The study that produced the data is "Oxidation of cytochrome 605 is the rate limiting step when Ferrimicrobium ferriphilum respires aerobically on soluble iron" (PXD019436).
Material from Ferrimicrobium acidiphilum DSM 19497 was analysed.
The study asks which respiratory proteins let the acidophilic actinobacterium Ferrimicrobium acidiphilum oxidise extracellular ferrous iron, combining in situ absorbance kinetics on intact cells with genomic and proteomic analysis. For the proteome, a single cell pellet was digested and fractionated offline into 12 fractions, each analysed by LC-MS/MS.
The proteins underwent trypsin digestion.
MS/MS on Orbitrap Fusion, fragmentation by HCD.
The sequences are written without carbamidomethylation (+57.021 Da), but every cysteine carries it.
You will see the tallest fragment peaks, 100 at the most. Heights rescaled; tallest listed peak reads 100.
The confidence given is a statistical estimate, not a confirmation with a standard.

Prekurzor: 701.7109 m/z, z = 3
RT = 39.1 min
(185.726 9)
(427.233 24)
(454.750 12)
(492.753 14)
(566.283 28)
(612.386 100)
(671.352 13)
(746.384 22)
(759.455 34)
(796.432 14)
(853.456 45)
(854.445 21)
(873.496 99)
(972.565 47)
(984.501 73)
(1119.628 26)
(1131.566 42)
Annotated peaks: 612.386 [y5]; 873.496 [y7]; 984.501 [b9]; 972.565 [y8]; 853.456 [b8]; 1131.566 [b10]; 759.455 [y6]; 566.283 [b10++]; 1119.628 [y9]; 427.233 [b8++]; 746.384 [b13++]; 492.753 [b9++]; 796.432 [b7]
Match: LRPETAQGMFVNFPLVQR
Confidence: fairly confident, 90%
Theoretical neutral mass: 2102.1095 Da
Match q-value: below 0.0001
Protein: Glycine--tRNA ligase (glyQS, A0A0D8FUN0)
Neutral mass: 2102.111 Da